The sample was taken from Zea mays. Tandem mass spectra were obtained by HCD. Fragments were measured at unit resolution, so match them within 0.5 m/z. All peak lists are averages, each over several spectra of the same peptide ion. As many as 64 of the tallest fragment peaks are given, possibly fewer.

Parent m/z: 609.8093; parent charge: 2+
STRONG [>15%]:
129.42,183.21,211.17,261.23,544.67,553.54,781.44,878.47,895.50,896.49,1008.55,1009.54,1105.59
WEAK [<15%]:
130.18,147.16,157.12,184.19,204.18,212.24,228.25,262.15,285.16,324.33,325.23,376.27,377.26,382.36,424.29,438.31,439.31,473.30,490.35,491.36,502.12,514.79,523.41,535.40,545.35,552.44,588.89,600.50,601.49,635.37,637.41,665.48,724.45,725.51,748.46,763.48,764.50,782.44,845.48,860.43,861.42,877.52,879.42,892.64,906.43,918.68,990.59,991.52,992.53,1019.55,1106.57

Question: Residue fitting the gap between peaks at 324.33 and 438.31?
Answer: Gap: 113.98 | Match: asparagine (N) | Residue mass: 114.04

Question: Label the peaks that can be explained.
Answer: y1 (147.16); a2 (183.21); y2 (204.18); b2 (211.17); y3 (261.23); b3 (324.33); y4 (376.27); y4 isotope (377.26); b4 (438.31); y5-NH3 (473.30); y5 (490.35); y5 isotope (491.36); y11²⁺ (553.54); y6 (637.41); y7 (724.45); y7 isotope (725.51); y8-H2O (763.48); y8-NH3 (764.50); y8 (781.44); y8 isotope (782.44); y9-H2O (877.52); y9-NH3 (878.47); y9-NH3 isotope (879.42); y9 (895.50); y9 isotope (896.49); y10-H2O (990.59); y10-NH3 (991.52); y10-NH3 isotope (992.53); y10 (1008.55); y10 isotope (1009.54); y11 (1105.59); y11 isotope (1106.57)

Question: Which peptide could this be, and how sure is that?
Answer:
#1 IPLNGSFNDGGK (99%)

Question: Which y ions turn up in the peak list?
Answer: y1, y2, y3, y4, y5, y6, y7, y8, y9, y10 and y11.

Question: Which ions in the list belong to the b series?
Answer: b2, b3 and b4.

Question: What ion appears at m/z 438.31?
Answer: The m/z 438.31 peak is b4, meaning the first 4 residues (IPLN), charge 1+.